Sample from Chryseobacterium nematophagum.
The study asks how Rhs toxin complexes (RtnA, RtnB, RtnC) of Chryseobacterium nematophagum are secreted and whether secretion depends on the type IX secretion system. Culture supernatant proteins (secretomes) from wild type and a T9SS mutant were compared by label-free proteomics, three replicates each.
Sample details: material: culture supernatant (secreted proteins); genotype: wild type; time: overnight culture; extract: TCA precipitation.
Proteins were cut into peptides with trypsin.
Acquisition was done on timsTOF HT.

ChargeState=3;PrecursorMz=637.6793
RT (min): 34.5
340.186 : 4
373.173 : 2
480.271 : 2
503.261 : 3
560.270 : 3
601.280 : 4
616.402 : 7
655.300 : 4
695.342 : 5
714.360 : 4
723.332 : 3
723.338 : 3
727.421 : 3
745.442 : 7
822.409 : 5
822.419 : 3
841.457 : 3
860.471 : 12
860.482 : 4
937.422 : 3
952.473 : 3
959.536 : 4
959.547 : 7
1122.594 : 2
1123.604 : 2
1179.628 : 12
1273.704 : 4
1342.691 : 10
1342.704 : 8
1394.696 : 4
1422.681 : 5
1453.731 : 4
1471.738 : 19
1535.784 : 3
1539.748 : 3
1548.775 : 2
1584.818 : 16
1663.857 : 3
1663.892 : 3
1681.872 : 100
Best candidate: TKPLEYGYVDEKDILK (secure)
PTMs: none
Formula: C88H139N19O28
Calculated mass: 1910.0037 Da
Intensity explained: 74%
Bonds covered: 10 of 15
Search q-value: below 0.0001
Source protein: Gliding motility protein GldN (gldN, A0A3M7LAE5)
Location: 50-65
Taxon: Chryseobacterium nematophagum
Precursor neutral mass: 1910.016 Da
Residues the ladder does not order: T1-K2, K12-K16
Marked peaks:
340.186 : 4 "int(PLE)"
373.173 : 2 "int(DEK)"
480.271 : 2 "y8 2+"
503.261 : 3 "unassigned"
560.270 : 3 "int(PLEYG)"
601.280 : 4 "unassigned"
616.402 : 7 "y5"
655.300 : 4 "unassigned"
695.342 : 5 "unassigned"
714.360 : 4 "unassigned"
723.332 : 3 "int(PLEYGY)"
723.338 : 3 "unassigned"
727.421 : 3 "y6-H2O"
745.442 : 7 "y6"
822.409 : 5 "unassigned"
822.419 : 3 "unassigned"
841.457 : 3 "unassigned"
860.471 : 12 "y7"
860.482 : 4 "unassigned"
937.422 : 3 "unassigned"
952.473 : 3 "b8"
959.536 : 4 "y8"
959.547 : 7 "unassigned"
1122.594 : 2 "y9"
1123.604 : 2 "y9 iso1"
1179.628 : 12 "y10"
1273.704 : 4 "unassigned"
1342.691 : 10 "y11"
1342.704 : 8 "unassigned"
1394.696 : 4 "unassigned"
1422.681 : 5 "unassigned"
1453.731 : 4 "y12-H2O"
1471.738 : 19 "y12"
1535.784 : 3 "unassigned"
1539.748 : 3 "unassigned"
1548.775 : 2 "unassigned"
1584.818 : 16 "y13"
1663.857 : 3 "y14-H2O"
1663.892 : 3 "unassigned"
1681.872 : 100 "y14"